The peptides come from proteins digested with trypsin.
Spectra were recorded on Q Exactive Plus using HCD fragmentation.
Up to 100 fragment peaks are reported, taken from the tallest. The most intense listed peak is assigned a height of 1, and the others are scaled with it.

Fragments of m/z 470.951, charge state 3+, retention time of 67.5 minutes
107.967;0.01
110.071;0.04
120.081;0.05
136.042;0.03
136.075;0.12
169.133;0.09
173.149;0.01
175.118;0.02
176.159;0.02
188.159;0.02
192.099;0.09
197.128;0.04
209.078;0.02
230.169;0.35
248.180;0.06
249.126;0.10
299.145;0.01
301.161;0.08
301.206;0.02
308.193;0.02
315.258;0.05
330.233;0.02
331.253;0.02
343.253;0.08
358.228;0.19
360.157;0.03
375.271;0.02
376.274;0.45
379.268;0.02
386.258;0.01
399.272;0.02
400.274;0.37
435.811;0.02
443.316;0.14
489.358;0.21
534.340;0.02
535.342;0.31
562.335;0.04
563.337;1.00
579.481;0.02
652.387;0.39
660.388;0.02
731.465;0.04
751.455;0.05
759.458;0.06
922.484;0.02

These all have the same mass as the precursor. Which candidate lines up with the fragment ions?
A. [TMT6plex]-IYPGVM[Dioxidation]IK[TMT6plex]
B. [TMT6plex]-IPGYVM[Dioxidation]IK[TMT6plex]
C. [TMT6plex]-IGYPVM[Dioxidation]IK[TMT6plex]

[TMT6plex]-IGYPVM[Dioxidation]IK[TMT6plex], listed as C.

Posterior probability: 90%
Fragment assignments:
ion	m/z
y1	376.274
y2	489.358
y3	652.387
y4	751.455
b1	343.253
b2	400.274
b3	563.337
b4	660.388
b5	759.458
b6	922.484
a1	315.258
a3	535.342
a5	731.465
internal-PV-CO	169.133
internal-PV	197.128
internal-PVM[Dioxidation]	360.157
Y immonium	136.075
tag ion	230.169